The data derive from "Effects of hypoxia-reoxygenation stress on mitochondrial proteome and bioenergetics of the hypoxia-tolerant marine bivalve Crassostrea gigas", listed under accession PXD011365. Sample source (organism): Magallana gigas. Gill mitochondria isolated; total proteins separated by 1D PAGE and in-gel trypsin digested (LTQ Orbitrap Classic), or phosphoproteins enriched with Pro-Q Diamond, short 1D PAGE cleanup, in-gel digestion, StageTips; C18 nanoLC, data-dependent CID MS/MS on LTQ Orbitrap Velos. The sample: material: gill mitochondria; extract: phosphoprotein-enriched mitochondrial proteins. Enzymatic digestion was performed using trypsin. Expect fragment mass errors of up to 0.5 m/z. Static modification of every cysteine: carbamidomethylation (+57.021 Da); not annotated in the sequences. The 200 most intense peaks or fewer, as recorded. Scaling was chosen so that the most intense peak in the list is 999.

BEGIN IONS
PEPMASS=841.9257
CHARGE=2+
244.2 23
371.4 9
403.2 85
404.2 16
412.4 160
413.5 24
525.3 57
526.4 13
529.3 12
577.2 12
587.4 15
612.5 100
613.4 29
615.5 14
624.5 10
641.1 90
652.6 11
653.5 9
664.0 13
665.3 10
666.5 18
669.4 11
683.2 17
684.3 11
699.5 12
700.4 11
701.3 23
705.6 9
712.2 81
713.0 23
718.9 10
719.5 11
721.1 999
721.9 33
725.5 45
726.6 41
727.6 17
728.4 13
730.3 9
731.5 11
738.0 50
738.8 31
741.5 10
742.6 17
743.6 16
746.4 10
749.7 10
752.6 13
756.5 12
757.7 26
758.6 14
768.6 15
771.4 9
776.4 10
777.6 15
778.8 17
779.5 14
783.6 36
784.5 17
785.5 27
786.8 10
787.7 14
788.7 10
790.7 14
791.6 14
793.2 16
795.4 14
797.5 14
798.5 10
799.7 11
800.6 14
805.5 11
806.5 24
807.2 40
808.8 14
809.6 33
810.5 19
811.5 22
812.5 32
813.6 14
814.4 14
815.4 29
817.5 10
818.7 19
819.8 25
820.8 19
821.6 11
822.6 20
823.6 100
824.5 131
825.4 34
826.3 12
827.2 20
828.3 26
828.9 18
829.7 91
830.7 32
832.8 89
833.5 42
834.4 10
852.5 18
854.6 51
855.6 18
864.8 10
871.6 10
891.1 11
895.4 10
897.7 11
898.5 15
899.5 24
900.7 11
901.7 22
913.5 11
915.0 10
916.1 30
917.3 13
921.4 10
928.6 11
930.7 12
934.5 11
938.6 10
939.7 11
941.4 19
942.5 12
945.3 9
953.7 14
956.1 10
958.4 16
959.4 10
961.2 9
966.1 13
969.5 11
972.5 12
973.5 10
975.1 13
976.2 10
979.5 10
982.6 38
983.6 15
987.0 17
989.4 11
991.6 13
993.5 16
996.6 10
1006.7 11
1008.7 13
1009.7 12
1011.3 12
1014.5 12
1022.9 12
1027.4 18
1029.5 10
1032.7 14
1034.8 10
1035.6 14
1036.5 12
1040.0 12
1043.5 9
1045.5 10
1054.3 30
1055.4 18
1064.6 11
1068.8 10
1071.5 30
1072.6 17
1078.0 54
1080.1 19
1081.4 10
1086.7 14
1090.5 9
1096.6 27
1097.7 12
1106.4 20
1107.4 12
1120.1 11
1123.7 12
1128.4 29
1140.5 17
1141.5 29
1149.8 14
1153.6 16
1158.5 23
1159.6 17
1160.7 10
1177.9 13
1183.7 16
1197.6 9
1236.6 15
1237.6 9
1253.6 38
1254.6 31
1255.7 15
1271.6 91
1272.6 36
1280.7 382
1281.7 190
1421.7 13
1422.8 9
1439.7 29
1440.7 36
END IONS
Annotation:
m/z 244.2: y2
m/z 403.2: b3
m/z 404.2: b3 isotope
m/z 412.4: y4
m/z 413.5: y4 isotope
m/z 525.3: y5
m/z 526.4: y5 isotope
m/z 612.5: y6
m/z 613.4: y6 isotope
m/z 641.1: y12++
m/z 701.3: b6
m/z 712.2: y13-H2O++
m/z 721.1: y13++
m/z 725.5: y7
m/z 785.5: y14++
m/z 811.5: b7-H2O
m/z 812.5: b7-NH3
m/z 813.6: b7-NH3 isotope
m/z 832.8: prec-H2O++
m/z 854.6: y8
m/z 855.6: y8 isotope
m/z 982.6: y9
m/z 983.6: y9 isotope
m/z 1071.5: b9
m/z 1072.6: b9 isotope
m/z 1096.6: y10
m/z 1097.7: y10 isotope
m/z 1141.5: b10-NH3
m/z 1158.5: b10
m/z 1159.6: b10 isotope
m/z 1253.6: b11-H2O
m/z 1271.6: b11
m/z 1272.6: b11 isotope
m/z 1280.7: y12
m/z 1281.7: y12 isotope
m/z 1439.7: b13
m/z 1440.7: y13
Possible identities:
1. LECPSNQQ[+0.9840]LSLPAPK (prob. 0.98)
Calculated mass: 1681.8345 Da | Mass error: +1.4 ppm | Neutral mass: 1681.837 Da | Stretches of unproven order: P4-S5, P12-A13, P14-K15